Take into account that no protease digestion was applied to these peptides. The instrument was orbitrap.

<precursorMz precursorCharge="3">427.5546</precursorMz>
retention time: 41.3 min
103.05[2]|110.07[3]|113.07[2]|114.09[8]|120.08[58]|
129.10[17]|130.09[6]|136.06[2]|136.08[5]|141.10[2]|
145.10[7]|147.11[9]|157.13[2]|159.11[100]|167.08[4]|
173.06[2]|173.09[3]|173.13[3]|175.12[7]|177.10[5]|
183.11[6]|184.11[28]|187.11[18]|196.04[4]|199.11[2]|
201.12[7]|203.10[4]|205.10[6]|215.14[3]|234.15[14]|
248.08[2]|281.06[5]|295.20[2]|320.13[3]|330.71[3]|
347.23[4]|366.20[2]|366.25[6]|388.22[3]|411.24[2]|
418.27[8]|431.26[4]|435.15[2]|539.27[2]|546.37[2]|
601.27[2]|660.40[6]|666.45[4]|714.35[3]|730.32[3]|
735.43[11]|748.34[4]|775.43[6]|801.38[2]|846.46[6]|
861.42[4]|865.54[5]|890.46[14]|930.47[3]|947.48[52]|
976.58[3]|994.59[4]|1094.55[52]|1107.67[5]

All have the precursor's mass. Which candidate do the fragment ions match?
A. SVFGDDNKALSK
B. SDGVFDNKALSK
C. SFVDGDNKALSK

The answer is A. Compare the matched b and y ions: 13 for A, 9 for B and 10 for C.

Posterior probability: 0.99
Peak labels: 120.08 F immonium, 129.10 y1-H2O, 130.09 y1-NH3, 147.11 y1, 159.11 a2, 173.06 internal GD, 177.10 internal FG-CO, 187.11 b2, 201.12 y4-NH3++, 205.10 internal FG, 234.15 y2, 320.13 internal FGD, 330.71 y6++, 347.23 y3, 388.22 y7++, 418.27 y4, 435.15 internal FGDD, 539.27 y10-NH3++, 546.37 y5, 660.40 y6, 775.43 y7, 890.46 y8, 947.48 y9, 1094.55 y10